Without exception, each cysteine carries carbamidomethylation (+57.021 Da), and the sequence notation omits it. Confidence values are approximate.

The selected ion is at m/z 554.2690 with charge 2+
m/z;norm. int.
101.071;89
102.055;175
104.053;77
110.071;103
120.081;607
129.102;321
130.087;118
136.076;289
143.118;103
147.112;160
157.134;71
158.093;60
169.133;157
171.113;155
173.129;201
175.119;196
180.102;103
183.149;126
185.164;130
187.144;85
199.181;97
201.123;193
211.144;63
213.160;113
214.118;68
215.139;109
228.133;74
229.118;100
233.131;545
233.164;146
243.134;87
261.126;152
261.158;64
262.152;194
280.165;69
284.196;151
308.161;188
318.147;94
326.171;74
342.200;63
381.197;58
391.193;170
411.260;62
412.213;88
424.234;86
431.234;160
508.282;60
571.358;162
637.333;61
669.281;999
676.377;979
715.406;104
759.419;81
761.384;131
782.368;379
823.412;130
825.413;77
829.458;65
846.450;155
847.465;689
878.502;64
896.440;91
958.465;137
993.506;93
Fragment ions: 175.119 y1 | 262.152 y2 | 391.193 y3 | 669.281 y5 | 782.368 y6 | 326.171 b3 | 158.093 y1-NH3 | 308.161 b3-H2O | 342.200 int IID | 101.071 Imm-Q | 102.055 Imm-E | 136.076 Imm-Y
ID: [Gln->pyro-Glu]-QTIIDYESR (prob. 0.99)
Molecular formula: C48H74N12O18
Error: -0.9 ppm
Explained intensity: 26%
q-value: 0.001
Order taken from the database: Q1-I3, D5-Y6
Further peaks fit a co-eluting peptide: IGIM[Oxidation]PGSIFR (2+), giving 171.113 b2 | 284.196 b3 | 431.234 b4 | 676.377 y6 | 823.412 y7

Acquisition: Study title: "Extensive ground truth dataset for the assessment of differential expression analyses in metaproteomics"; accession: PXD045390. Protease for the digest: trypsin. Spectra were acquired by HCD fragmentation; the instrument was Orbitrap Exploris 480.